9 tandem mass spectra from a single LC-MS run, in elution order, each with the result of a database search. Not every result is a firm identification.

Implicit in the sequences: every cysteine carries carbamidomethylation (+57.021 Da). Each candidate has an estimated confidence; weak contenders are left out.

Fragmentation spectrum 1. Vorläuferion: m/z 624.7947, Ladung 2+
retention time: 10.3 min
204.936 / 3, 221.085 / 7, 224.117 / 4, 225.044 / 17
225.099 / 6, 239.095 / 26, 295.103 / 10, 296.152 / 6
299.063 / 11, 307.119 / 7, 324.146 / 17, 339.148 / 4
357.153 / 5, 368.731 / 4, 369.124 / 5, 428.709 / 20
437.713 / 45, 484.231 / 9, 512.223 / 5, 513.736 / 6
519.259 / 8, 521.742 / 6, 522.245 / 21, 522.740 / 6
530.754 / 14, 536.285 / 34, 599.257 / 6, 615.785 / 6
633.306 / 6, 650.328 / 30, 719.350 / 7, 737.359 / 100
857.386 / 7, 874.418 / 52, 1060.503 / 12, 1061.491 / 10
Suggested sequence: STWHSNPYTR (very strong)
Modifications: none
Formula: C55H77N17O17
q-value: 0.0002
Protein match: Spermine oxidase-like isoform X1 (LOC113510349, A0ABM3MB18)
Location: 427-436
Labelled peaks: int HS 225.099; int WH-28 296.152; int WH 324.146; b6^2 357.153; y7-18^2 428.709; y7^2 437.713; a4 484.231; b4 512.223; y4-17 519.259; y8-17^2 522.245; y8^2 530.754; y4 536.285; b5 599.257; prec-18^2 615.785; y5-17 633.306; y5 650.328; y6-18 719.350; y6 737.359; y7-17 857.386; y7 874.418; y8 1060.503

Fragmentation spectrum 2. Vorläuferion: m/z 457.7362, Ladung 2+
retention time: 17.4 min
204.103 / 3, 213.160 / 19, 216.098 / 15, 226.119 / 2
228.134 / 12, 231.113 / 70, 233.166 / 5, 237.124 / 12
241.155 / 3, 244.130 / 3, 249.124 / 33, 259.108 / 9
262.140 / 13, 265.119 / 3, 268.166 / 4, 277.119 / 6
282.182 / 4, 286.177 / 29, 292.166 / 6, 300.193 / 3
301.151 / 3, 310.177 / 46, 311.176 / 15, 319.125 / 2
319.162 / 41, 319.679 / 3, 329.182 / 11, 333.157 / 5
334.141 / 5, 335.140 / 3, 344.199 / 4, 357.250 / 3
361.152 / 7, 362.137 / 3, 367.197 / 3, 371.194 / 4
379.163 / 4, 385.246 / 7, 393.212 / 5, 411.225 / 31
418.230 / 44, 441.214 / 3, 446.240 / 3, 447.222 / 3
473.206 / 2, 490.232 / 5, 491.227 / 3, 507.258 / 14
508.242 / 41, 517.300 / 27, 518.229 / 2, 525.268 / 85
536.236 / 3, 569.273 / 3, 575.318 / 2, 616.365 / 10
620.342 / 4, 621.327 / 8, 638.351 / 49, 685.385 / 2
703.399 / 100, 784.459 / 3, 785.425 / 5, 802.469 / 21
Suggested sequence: EFINTYK (very strong)
Modifications: none
Formula: C43H63N9O13
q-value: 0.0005
Protein match: Basic juvenile hormone-suppressible protein 1 (LOC113509921, A0A6J1WF64)
Location: 88-94
Labelled peaks: a2 249.124; b2-18 259.108; b2 277.119; y2-18 292.166; y2 310.177; y5^2 319.679; int INT 329.182; int NTY-18 361.152; int NTY 379.163; y6^2 393.212; y3 411.225; y4-18 507.258; y4-17 508.242; y4 525.268; y5-18 620.342; y5-17 621.327; y5 638.351; y6 785.425
Another precursor seems to contribute: IVSVVVGDK/2 at m/z 458.28, with b2 213.160; y2 262.140; b3 300.193; y3 319.162; y4 418.230; y5 517.300; y6 616.365; y7 703.399; y8 802.469

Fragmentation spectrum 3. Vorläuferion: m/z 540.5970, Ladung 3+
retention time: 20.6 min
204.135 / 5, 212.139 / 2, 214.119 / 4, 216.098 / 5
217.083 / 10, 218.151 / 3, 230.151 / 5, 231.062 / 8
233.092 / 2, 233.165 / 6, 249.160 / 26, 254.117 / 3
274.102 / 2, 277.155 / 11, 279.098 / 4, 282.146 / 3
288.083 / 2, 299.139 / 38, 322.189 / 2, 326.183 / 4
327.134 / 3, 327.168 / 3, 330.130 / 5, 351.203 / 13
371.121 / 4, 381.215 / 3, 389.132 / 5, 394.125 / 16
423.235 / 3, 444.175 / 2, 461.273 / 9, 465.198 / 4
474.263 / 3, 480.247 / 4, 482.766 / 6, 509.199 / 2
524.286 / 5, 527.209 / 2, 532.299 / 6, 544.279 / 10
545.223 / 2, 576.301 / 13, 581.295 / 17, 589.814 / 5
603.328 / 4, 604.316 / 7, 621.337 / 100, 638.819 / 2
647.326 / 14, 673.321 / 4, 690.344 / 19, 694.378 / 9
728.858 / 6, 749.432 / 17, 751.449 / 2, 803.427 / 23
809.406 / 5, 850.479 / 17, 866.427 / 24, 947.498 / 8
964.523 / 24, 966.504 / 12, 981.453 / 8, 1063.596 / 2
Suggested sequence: YYDDVNTKPTTFR (very strong)
Modifications: none
Formula: C73H106N18O24
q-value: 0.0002
Protein match: Insecticyanin-A-like (LOC113514606, A0ABM3MYY2)
Location: 195-207
Labelled peaks: int TK-18 212.139; int VN 214.119; int NT 216.098; int TK 230.151; int DD 231.062; int YD 279.098; a2 299.139; y2 322.189; b2 327.134; int DDV 330.130; int YDD 394.125; y3 423.235; int DDVN 444.175; y8^2 482.766; y4 524.286; y9^2 532.299; y10-17^2 581.295; y10^2 589.814; y5-18 603.328; y5-17 604.316; y5 621.337; y11-17^2 638.819; y11^2 647.326; y12^2 728.858; y6 749.432; y7 850.479; y8-17 947.498; y8 964.523; y9 1063.596

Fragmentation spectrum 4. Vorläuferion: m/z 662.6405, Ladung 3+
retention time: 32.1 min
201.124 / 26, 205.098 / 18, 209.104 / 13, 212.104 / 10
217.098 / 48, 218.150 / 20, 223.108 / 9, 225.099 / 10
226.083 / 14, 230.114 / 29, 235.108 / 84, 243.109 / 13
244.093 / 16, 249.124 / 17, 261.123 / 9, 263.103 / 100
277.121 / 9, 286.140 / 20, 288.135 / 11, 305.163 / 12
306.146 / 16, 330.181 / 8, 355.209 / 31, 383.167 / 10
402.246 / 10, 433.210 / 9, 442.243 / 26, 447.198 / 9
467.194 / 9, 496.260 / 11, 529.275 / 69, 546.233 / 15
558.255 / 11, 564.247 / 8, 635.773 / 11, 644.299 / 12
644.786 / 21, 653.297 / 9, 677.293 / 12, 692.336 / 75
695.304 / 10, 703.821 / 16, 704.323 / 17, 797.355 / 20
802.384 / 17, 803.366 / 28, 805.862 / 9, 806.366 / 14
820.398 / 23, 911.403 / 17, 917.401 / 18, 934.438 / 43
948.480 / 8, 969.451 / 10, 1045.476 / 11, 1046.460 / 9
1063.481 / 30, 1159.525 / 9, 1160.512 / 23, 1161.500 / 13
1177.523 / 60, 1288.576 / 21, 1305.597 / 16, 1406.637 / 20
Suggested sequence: FDIGFTQNENQYSSHAK (very strong)
Modifications: none
Formula: C87H124N24O30
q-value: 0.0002
Protein match: Apolipophorin isoform X1 (LOC113521068, A0A6J1X726)
Location: 1380-1396
Labelled peaks: y2-17 201.124; int GF 205.098; int HA 209.104; int TQ-18 212.104; y2 218.150; int SH 225.099; int NE-18 226.083; int TQ 230.114; a2 235.108; int QN 243.109; int NE 244.093; int FT 249.124; b2 263.103; int DIG 286.140; int GFT-18 288.135; int GFT 306.146; y3 355.209; int SSHA 383.167; b4 433.210; y4 442.243; y5 529.275; y11-18^2 644.299; y11-17^2 644.786; y11^2 653.297; y6 692.336; y12-17^2 695.304; y12^2 703.821; y12^2+i 704.323; y14-17^2 797.355; y7-18 802.384; y7-17 803.366; y14^2 805.862; y14^2+i 806.366; y7 820.398; b16-18^2 911.403; y8-17 917.401; y8 934.438; y9-18 1045.476; y9-17 1046.460; y9 1063.481; y10-18 1159.525; y10-17 1160.512; y10 1177.523; y11 1305.597; y12 1406.637

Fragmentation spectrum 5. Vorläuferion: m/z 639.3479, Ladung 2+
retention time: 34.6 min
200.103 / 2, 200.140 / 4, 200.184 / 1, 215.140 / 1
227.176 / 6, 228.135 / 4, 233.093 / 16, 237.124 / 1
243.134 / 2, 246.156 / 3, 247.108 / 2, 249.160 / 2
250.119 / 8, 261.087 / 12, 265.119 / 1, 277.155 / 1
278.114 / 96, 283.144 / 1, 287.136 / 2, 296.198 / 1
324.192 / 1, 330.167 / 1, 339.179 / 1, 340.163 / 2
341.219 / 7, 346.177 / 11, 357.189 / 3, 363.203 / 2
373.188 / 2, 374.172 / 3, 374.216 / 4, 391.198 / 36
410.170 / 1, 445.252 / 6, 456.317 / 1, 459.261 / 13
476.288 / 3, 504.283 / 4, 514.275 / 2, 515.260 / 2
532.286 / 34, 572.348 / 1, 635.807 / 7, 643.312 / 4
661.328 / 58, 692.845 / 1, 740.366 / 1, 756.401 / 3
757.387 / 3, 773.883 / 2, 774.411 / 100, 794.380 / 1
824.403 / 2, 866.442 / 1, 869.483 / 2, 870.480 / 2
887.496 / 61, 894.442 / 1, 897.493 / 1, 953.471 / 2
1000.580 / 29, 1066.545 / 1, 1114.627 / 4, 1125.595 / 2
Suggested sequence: YNLLLESAQAR (very strong)
Modifications: none
Formula: C56H92N16O18
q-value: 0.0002
Labelled peaks: int AQ 200.103; int NL-28 200.140; int LE-28 215.140; int LL 227.176; int NL 228.135; int LE 243.134; y2 246.156; a2 250.119; b2-17 261.087; b2 278.114; int SAQ 287.136; int LES 330.167; int NLL 341.219; y3-17 357.189; a3 363.203; b3-18 373.188; b3-17 374.172; y3 374.216; b3 391.198; y4 445.252; a4 476.288; b4 504.283; y5-18 514.275; y5-17 515.260; y5 532.286; y6-18 643.312; y6 661.328; y7-18 756.401; y7-17 757.387; y7 774.411; y8-18 869.483; y8 887.496; y9 1000.580; y10 1114.627

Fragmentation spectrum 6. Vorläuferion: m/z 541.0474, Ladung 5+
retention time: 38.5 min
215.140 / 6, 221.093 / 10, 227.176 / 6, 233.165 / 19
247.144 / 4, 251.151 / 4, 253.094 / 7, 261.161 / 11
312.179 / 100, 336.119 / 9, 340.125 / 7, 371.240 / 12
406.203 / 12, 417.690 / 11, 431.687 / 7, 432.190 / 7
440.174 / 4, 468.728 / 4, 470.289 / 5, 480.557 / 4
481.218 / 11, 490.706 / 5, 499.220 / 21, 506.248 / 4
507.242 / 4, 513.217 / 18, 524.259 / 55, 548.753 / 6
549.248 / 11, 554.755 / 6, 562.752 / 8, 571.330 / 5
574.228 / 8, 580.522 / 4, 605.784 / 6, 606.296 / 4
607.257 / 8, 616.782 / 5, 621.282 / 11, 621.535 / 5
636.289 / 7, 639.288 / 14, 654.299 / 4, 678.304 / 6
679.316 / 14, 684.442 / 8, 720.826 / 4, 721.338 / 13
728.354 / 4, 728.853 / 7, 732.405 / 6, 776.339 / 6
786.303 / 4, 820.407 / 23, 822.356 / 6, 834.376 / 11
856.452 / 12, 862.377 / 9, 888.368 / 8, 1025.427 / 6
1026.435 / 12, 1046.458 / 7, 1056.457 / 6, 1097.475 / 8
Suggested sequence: GYYGDLHNMGHVFIAYSHDPDHR (very strong)
Modifications: none
Formula: C121H165N35O35S
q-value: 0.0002
Labelled peaks: b2 221.093; int FI-28 233.165; int VF 247.144; int LH 251.151; int HD 253.094; int FI 261.161; y2 312.179; int YGD 336.119; int SHD 340.125; y7^2 432.190; int HNMG 440.174; y4-18 506.248; y4 524.259; y9^2 549.248; y10^2 605.784; y5-18 621.282; y5 639.288; y17^3 678.304; y11^2 679.316; y12^2 728.853; y6 776.339; y8 1026.435; y9 1097.475

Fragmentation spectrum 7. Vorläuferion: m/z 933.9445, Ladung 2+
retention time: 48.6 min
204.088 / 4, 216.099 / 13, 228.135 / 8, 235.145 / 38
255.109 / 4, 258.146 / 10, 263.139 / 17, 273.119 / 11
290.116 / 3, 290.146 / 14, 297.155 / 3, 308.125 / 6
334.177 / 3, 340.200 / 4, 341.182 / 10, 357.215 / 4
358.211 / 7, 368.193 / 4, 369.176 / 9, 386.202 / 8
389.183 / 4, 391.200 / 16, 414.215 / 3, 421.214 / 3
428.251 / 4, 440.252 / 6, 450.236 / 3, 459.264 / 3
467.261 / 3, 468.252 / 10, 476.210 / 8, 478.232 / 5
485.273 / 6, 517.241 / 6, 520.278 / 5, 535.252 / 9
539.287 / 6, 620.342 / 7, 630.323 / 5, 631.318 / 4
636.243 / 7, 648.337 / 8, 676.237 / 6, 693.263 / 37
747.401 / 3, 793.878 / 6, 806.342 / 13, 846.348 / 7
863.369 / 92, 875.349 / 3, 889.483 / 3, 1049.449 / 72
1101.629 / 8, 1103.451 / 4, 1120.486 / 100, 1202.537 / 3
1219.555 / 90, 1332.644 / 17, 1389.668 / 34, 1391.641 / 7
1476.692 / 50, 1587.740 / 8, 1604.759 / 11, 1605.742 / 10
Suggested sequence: YVQSGIVAWGIGCGEDR (very strong)
Modifications: only the fixed ones
Formula: C81H123N23O26S
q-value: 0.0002
Protein match: Phenoloxidase-activating factor 2 (LOC113510063, A0A6J1W8N1)
Location: 256-272
Labelled peaks: int QS 216.099; int VQ 228.135; a2 235.145; int SGI 258.146; b2 263.139; y2-17 273.119; y2 290.146; int SGIV 357.215; int QSGI 386.202; b3 391.200; int VAWG 414.215; a4 450.236; y4 476.210; b4 478.232; b5-18 517.241; b5 535.252; a6 620.342; b6-18 630.323; y5 636.243; b6 648.337; y6-17 676.237; y6 693.263; b7 747.401; y15-18^2 793.878; y7 806.342; y8-17 846.348; y8 863.369; y9 1049.449; y10-17 1103.451; y10 1120.486; y11-17 1202.537; y11 1219.555; y12 1332.644; y13 1389.668; y14 1476.692; y15-17 1587.740; y15 1604.759

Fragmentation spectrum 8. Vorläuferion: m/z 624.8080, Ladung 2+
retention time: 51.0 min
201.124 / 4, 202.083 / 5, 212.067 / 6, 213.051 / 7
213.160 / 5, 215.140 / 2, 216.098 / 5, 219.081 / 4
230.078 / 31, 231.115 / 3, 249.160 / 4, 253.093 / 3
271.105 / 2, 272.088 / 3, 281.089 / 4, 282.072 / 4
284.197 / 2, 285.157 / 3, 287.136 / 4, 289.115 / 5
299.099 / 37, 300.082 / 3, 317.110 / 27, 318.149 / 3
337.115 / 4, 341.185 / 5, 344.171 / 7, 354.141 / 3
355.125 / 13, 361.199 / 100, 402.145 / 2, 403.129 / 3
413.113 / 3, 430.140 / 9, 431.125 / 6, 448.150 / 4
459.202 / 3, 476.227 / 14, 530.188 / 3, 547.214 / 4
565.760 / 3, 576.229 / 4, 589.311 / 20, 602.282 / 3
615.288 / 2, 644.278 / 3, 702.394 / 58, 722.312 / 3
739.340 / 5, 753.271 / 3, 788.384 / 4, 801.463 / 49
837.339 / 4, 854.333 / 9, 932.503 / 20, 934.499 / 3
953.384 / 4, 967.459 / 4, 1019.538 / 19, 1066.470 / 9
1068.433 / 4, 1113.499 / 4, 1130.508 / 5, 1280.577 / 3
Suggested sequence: DNSMVIIDWR (very strong)
Modifications: none
Formula: C54H85N15O17S
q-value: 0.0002
Protein match: Basic juvenile hormone-suppressible protein 1 (LOC113509921, A0A6J1WF64)
Location: 210-219
Labelled peaks: a2 202.083; b2-18 212.067; b2-17 213.051; int VI 213.160; int SM 219.081; b2 230.078; int MV 231.115; a3 289.115; b3-18 299.099; b3-17 300.082; b3 317.110; int SMV 318.149; y2-17 344.171; y2 361.199; b4-18 430.140; b4-17 431.125; b4 448.150; y3-17 459.202; y3 476.227; b5-17 530.188; b5 547.214; y4 589.311; y5 702.394; y6 801.463; y7 932.503; y8 1019.538

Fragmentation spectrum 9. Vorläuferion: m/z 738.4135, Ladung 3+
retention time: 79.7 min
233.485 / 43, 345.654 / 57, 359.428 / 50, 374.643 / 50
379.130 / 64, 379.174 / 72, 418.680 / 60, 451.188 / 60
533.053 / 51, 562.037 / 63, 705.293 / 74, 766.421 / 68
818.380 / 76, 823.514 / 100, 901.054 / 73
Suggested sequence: [Gln->pyro-Glu]-QHVNENLFVNVLSVVILHR (weak)
Labelled peaks: b6 705.293; b7 818.380; y7 823.514

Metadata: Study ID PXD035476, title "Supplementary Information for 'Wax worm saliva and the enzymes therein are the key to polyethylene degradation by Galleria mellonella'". The sample comes from Galleria mellonella. The sample: material: saliva; time: larva; medium: beeswax. Proteolysis: trypsin. Measured on Q Exactive HF.